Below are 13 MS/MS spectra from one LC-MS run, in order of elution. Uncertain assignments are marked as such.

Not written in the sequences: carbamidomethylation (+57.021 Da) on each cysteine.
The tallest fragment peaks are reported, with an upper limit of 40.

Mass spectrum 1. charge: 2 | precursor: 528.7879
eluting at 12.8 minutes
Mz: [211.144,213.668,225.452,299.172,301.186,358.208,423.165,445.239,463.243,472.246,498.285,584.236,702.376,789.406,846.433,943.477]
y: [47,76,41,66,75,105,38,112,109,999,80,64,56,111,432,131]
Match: LPGSSK[+42.0106]SGPGK
Conf.: secure
Modifications: acetylation on K6; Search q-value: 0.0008; From protein: Zinc finger protein 512B (ZNF512B, Q96KM6); Protein positions: 12-22
Identified fragments: 211.144 b2 | 299.172 y6-H2O(2+) | 301.186 y3 | 358.208 y4 | 445.239 y5 | 463.243 y10-H2O(2+) | 472.246 y10(2+) | 702.376 y7 | 789.406 y8 | 846.433 y9 | 943.477 y10

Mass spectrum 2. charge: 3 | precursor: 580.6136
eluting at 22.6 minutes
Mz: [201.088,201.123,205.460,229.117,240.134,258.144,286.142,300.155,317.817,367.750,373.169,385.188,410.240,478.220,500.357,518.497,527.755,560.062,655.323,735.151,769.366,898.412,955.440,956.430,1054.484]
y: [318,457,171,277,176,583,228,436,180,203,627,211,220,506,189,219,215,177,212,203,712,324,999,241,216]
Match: SK[+42.0106]DLAEVGEGGGHSQAR
Conf.: probable
Modifications: acetylation on K2; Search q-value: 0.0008; From protein: 182 kDa tankyrase-1-binding protein (TNKS1BP1, Q9C0C2); Protein positions: 1235-1251
Identified fragments: 201.088 AE internal | 201.123 DL-CO internal | 229.117 DL internal | 240.134 b2-H2O | 258.144 b2 | 300.155 DLA internal | 373.169 b3 | 385.188 y8(2+) | 478.220 y10(2+) | 527.755 y11(2+) | 655.323 y6 | 769.366 y8 | 898.412 y9 | 955.440 y10 | 1054.484 y11

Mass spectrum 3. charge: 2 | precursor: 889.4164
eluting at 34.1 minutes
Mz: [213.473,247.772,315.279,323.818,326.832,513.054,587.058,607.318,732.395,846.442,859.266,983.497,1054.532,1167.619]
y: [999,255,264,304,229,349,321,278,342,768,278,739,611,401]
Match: SYCAEIAHNVSSK[+42.0106]NR
Conf.: probable
Modifications: acetylation on K13; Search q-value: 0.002; From protein: Large ribosomal subunit protein eL32 (RPL32, P62910); Protein positions: 94-108
Identified fragments: 732.395 y6 | 846.442 y7 | 983.497 y8 | 1054.532 y9 | 1167.619 y10

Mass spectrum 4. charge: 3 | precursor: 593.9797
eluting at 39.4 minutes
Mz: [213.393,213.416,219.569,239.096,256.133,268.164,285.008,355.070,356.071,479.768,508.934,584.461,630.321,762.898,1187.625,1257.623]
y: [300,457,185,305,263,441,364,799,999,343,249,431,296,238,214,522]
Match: SPAPK[+42.0106]PSDLRPGDVSSK
Conf.: uncertain
Identified fragments: 256.133 b3 | 479.768 y9(2+) | 762.898 y14(2+) | 1257.623 y12

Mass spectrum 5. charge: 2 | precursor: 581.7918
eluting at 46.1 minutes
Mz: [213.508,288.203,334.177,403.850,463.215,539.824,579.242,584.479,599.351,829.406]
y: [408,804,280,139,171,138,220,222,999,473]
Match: YK[+42.0106]DDPVDLR
Conf.: probable
Modifications: acetylation on K2; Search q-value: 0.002; From protein: Thyroid hormone receptor-associated protein 3 (THRAP3, Q9Y2W1); Protein positions: 710-718
Identified fragments: 288.203 y2 | 334.177 b2 | 599.351 y5 | 829.406 y7

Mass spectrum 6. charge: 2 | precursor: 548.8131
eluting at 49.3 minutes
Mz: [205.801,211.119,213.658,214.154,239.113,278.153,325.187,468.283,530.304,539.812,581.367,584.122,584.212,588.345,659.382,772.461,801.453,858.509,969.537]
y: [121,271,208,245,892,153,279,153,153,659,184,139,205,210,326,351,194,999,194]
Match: HTPLSK[+42.0106]LMK
Conf.: probable
Modifications: acetylation on K6; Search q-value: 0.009
Identified fragments: 211.119 a2 | 239.113 b2 | 278.153 y2 | 468.283 PLSK[+42.0106] internal | 539.812 precursor-H2O(2+) | 581.367 PLSK[+42.0106]L internal | 801.453 b7-H2O | 858.509 y7

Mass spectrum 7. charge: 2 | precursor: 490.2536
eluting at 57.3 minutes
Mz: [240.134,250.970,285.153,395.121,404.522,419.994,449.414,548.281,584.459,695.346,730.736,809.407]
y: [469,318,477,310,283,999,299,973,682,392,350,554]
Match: K[+42.0106]NFPFER
Conf.: secure
Modifications: acetylation on K1; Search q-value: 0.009; From protein: U5 small nuclear ribonucleoprotein 200 kDa helicase (SNRNP200, O75643); Protein positions: 1146-1152
Identified fragments: 285.153 b2 | 548.281 y4 | 695.346 y5 | 809.407 y6

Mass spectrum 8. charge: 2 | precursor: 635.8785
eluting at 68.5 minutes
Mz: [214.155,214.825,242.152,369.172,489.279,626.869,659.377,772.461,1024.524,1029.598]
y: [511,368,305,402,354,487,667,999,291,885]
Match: QLGSILK[+42.0106]TNVR
Conf.: probable
Modifications: acetylation on K7; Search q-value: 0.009; From protein: Exportin-1 (XPO1, O14980); Protein positions: 687-697
Identified fragments: 214.155 a2 | 242.152 b2 | 369.172 b4-NH3 | 489.279 y4 | 626.869 precursor-H2O(2+) | 659.377 y5 | 772.461 y6 | 1029.598 y9

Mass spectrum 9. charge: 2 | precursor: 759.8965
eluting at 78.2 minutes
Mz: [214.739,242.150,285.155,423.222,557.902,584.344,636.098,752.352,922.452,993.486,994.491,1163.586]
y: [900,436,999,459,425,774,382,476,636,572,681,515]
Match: ANVAK[+42.0106]AGLVDDFEK
Conf.: probable
Modifications: acetylation on K5; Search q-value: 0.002; From protein: ATP synthase peripheral stalk subunit d, mitochondrial (ATP5PD, O75947); Protein positions: 59-72
Identified fragments: 242.150 AK[+42.0106] internal | 285.155 b3 | 423.222 y3 | 752.352 y6 | 922.452 y8 | 993.486 y9 | 994.491 y9 isotope | 1163.586 y10

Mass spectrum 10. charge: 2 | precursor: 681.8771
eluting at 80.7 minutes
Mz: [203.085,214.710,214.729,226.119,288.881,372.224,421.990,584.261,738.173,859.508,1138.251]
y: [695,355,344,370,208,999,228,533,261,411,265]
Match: AMLSTGFK[+42.0106]IPQK
Conf.: probable
Modifications: acetylation on K8; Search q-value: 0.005; From protein: Carbamoyl-phosphate synthase [ammonia], mitochondrial (CPS1, P31327); Protein positions: 1349-1360
Identified fragments: 203.085 b2 | 226.119 PQ internal | 372.224 y3 | 859.508 y7

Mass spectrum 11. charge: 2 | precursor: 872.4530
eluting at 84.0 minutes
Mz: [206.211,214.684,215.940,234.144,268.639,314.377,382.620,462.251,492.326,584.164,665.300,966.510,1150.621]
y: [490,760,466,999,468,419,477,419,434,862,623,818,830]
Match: DNGK[+42.0106]HALIIYDDLSK
Conf.: probable
Modifications: acetylation on K4; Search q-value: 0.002; From protein: ATP synthase F(1) complex subunit alpha, mitochondrial (ATP5F1A, P25705); Protein positions: 302-316
Identified fragments: 234.144 y2 | 462.251 y4 | 665.300 b6 | 966.510 y8 | 1150.621 y10

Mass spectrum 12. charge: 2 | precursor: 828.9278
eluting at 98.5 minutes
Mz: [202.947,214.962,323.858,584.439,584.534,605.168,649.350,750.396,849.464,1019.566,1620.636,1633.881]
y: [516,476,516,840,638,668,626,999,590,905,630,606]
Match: LDDFFK[+42.0106]VTGSLSSAK
Conf.: probable
Modifications: acetylation on K6; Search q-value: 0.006; From protein: Flap endonuclease 1 (FEN1, P39748); Protein positions: 340-354
Identified fragments: 649.350 y7 | 750.396 y8 | 849.464 y9 | 1019.566 y10

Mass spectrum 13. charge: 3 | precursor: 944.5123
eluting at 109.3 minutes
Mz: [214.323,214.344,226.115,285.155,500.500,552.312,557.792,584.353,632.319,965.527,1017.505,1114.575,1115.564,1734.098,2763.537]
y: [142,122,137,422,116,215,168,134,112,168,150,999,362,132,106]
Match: GGK[+42.0106]PGLTIQAPQLEVSVPSANIEGLEGK
Conf.: uncertain
Alternatives: [+42.0106]-GGKPGLTIQAPQLEVSVPSANIEGLEGK [outside chance]
Identified fragments for the first candidate: 226.115 PQ internal | 285.155 b3 | 552.312 b6 | 557.792 y11(2+) | 632.319 y6 | 965.527 b10 | 1017.505 y10 | 1114.575 y11

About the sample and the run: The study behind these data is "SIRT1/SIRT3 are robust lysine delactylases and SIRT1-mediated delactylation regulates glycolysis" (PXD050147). Sample: Homo sapiens. Recorded for this sample: strain: HepG2; material: cells; health: hepatoblastoma; genotype: wild type; extract: lysine acetylation peptide enrichment (pan anti-Kac). The proteins underwent trypsin digestion. Mass spectrometer: Q Exactive HF. Fragmentation method: HCD.